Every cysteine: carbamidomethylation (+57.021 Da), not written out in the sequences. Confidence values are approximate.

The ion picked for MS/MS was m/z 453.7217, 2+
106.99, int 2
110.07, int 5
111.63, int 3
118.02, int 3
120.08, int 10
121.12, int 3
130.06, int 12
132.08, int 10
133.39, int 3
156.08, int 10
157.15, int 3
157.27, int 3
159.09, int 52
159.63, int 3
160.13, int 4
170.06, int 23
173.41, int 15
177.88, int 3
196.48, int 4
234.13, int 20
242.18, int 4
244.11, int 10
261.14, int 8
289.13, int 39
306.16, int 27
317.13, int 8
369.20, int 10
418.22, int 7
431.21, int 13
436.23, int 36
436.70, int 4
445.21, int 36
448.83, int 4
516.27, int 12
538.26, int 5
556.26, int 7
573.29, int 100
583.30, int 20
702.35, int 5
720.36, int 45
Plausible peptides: {"WFGFGRH": "99%"}
Modified residues: none
Chemical formula: C45H55N13O8
Precursor mass error: -0.9 ppm
Backbone bonds with an ion: 5 of 6
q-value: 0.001
Protein match: Isoprenylcysteine carboxyl methyltransferase (ICMT) family protein (FEAC_13470, A0A0D8FU98)
Taxon: Ferrimicrobium acidiphilum
Precursor neutral mass: 905.429 Da
Peak labels:
m/z 110.07: imm(H)
m/z 120.08: imm(F)
m/z 156.08: y_1
m/z 159.09: imm(W)
m/z 306.16: a_2
m/z 369.20: y_3
m/z 418.22: internal GFGR
m/z 445.21: precursor-NH3++
m/z 516.27: y_4
m/z 556.26: y_5-NH3
m/z 573.29: y_5
m/z 720.36: y_6

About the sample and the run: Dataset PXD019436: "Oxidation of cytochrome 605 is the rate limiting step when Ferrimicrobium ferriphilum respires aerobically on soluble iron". The sample comes from Ferrimicrobium acidiphilum DSM 19497. The sample: strain: DSM 19497; material: cells. The digest was prepared with trypsin. The fragmentation method was HCD, and the measurements were made on Orbitrap Fusion.